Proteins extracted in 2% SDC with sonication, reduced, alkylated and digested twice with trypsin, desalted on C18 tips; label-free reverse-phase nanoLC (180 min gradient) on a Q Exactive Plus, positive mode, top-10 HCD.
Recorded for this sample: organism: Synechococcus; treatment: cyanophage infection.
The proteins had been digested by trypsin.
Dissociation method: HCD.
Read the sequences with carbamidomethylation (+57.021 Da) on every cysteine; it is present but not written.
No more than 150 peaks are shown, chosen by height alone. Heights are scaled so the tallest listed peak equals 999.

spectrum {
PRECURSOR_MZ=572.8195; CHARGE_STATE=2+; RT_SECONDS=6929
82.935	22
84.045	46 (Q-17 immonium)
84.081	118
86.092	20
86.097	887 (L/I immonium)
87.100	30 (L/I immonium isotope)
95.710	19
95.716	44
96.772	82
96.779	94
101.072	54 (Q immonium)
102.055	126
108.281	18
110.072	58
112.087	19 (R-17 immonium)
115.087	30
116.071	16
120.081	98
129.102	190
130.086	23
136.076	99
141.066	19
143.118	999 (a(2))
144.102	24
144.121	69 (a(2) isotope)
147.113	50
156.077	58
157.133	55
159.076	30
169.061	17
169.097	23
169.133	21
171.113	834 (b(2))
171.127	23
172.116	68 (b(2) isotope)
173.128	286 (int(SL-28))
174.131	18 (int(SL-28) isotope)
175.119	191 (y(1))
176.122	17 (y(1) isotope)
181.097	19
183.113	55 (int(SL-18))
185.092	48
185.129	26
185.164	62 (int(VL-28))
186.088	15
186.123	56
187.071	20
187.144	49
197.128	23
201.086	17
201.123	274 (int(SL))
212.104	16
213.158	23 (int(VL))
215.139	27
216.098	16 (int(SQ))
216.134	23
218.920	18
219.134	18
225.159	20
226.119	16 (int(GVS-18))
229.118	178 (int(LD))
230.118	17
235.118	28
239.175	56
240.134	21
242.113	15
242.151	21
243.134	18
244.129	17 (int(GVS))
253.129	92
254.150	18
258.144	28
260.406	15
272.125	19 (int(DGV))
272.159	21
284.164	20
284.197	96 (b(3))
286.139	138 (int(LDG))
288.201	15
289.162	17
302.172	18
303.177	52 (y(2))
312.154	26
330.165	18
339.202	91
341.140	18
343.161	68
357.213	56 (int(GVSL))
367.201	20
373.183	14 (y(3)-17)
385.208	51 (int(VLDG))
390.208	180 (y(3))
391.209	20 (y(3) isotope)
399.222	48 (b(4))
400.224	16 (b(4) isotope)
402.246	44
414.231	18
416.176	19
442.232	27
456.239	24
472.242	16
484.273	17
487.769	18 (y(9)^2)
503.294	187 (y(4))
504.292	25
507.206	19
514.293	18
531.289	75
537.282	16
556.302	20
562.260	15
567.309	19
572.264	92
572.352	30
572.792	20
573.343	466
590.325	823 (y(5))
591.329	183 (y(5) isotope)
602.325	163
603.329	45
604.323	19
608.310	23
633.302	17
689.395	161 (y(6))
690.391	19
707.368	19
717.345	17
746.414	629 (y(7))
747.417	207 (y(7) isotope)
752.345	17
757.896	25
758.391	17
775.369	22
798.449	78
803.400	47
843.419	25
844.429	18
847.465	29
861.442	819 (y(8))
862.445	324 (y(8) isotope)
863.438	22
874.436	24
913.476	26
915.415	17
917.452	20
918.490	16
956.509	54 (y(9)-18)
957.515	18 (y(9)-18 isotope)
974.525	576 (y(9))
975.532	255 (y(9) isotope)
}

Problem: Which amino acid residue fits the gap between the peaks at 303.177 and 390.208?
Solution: Gap 87.031: serine (S), residue mass 87.032.

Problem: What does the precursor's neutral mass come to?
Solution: It is 1143.624 Da, since (m/z − 1.00728) × 2 gives that value.

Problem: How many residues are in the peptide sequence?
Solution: 11 residues in total.

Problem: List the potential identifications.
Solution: AVLDGVSLSQR, 99%

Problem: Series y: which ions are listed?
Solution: y1, y2, y3, y4, y5, y6, y7, y8 and y9.

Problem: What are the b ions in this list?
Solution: b2, b3 and b4.